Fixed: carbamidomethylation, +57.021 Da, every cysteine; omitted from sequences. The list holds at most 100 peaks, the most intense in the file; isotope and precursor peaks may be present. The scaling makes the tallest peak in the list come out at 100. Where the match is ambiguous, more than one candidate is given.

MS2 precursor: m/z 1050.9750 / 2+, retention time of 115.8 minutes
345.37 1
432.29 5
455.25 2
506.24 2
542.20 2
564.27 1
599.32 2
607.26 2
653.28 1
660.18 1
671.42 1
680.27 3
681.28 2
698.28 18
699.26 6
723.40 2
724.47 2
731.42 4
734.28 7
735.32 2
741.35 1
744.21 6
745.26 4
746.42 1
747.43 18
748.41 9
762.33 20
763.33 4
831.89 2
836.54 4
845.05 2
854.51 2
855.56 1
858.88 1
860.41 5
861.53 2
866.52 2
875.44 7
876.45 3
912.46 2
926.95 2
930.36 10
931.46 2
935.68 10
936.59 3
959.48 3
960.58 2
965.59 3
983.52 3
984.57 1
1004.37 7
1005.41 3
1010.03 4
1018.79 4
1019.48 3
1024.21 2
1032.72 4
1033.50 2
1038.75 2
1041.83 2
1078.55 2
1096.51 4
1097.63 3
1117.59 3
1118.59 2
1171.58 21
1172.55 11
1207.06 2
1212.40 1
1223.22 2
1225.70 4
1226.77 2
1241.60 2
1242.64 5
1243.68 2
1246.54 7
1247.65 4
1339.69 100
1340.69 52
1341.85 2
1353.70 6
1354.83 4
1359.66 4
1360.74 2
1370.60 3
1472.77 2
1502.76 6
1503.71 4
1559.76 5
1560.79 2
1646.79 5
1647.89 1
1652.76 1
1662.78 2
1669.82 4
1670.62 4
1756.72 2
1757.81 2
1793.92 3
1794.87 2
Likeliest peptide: CM[Oxidation]FSGYPAPDVEWISPTK [high]
Modifications: oxidation on M2; Chemical formula: C95H137N21O29S2; Mass error: +1.0 ppm; Share of listed intensity explained: 59%; Bonds covered: 12 of 17; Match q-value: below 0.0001; Observed mass: 2099.935 Da; Stretches of unproven order: C1-M2, P9-D10, W13-I14, P16-K18
Marked peaks:
- 432.29: y4
- 731.42: y6
- 860.41: y7
- 959.48: y8
- 1171.58: y10
- 1242.64: y11
- 1339.69: y12
- 1502.76: y13
- 1559.76: y14
- 1646.79: y15
- 1793.92: y16
- 762.33: b6
- 930.36: b8
- 1370.60: b12
- 1669.82: b14
- 1756.72: b15
- 1225.70: y11-NH3
- 744.21: b6-H2O
- 734.28: a6
- 763.33: b6 iso1
- 861.53: y7 iso1
- 931.46: b8 iso1
- 960.58: y8 iso1
- 1172.55: y10 iso1
- 1226.77: y11-NH3 iso1
- 1243.68: y11 iso1
- 1340.69: y12 iso1
- 1503.71: y13 iso1
- 1560.79: y14 iso1
- 1647.89: y15 iso1
- 1670.62: b14 iso1
- 1757.81: b15 iso1
- 1794.87: y16 iso1

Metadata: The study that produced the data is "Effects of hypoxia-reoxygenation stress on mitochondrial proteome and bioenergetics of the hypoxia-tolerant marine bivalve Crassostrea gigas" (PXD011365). This sample is of Magallana gigas origin. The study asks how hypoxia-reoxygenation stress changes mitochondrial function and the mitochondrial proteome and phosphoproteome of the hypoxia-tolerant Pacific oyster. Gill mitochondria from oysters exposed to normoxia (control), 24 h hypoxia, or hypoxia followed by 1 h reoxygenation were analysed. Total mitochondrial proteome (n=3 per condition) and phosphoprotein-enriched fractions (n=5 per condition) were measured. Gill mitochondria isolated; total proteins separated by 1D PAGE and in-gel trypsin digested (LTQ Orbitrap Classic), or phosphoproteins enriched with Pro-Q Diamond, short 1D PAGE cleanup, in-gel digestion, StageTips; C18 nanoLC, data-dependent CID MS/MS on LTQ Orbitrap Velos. Sample conditions: material: gill mitochondria; extract: phosphoprotein-enriched mitochondrial proteins. Digestion was done with trypsin. The method of fragmentation was CID. Fragment m/z values are accurate only to about 0.5.